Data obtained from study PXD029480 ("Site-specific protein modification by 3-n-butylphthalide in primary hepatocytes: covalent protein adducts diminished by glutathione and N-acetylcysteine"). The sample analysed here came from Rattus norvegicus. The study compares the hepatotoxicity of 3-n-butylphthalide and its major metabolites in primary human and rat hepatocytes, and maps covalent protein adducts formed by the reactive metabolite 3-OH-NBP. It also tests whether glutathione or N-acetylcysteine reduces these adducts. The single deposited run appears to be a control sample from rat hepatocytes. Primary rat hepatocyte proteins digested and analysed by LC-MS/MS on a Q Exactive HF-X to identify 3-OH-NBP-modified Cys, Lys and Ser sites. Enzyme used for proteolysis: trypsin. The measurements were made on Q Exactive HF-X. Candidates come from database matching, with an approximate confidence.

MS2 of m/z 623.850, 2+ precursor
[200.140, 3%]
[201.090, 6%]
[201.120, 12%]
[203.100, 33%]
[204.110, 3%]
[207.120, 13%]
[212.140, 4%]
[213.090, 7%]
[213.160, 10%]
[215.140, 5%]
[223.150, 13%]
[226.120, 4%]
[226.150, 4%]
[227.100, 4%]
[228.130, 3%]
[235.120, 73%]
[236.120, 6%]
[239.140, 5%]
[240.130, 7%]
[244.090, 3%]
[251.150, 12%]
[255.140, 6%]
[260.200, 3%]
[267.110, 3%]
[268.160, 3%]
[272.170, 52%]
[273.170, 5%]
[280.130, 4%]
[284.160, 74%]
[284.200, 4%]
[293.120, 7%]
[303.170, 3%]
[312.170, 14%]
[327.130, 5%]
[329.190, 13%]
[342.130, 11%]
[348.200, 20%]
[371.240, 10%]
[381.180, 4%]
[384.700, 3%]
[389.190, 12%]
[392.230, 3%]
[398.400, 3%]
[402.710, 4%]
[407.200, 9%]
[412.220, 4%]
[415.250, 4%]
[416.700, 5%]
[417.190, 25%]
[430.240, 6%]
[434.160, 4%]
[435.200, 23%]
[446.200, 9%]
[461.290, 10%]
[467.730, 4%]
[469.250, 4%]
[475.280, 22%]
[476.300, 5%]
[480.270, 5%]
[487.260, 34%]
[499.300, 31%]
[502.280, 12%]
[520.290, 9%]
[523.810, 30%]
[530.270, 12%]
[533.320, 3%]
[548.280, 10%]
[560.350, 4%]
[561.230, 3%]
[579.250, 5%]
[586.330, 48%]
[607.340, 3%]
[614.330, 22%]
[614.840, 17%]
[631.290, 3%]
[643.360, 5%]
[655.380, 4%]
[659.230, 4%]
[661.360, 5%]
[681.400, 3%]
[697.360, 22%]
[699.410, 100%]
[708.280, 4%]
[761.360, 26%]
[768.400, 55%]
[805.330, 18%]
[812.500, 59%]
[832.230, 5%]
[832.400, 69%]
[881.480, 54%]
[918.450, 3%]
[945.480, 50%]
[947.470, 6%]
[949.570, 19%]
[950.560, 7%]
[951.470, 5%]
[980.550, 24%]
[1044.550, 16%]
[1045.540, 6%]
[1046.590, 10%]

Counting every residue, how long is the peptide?
Residue count: 12.

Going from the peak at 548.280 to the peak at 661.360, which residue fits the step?
Taking the difference yields 113.080, in agreement with leucine or isoleucine (L/I), residue mass 113.084.

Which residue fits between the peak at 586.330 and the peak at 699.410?
Gap: 113.080 | Match: leucine or isoleucine (L/I) | Residue mass: 113.084

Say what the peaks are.
201.090 (b2), 280.130 (b3-H2O), 312.170 (y3-NH3), 329.190 (y3), 348.200 (internal PHI), 407.200 (a4), 417.190 (b4-H2O), 430.240 (y4), 435.200 (b4), 469.250 (y5-H2O), 475.280 (y9++), 487.260 (y5), 520.290 (a5), 523.810 (y10++), 530.270 (b5-H2O), 548.280 (b5), 560.350 (internal PHIIV), 586.330 (y6), 614.840 (prec-H2O++), 643.360 (b6-H2O), 661.360 (b6), 681.400 (y7-H2O), 699.410 (y7), 812.500 (y8), 949.570 (y9), 1046.590 (y10)

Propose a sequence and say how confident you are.
EAPHIIVGTPGR
Chance of being right: 0.99

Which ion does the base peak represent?
At m/z 699.410 the ion is y7, which denotes the last 7 residues (IVGTPGR), charge 1+.

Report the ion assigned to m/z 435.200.
The m/z 435.200 peak is b4, meaning the first 4 residues (EAPH), charge 1+.

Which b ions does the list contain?
b2, b4, b5 and b6.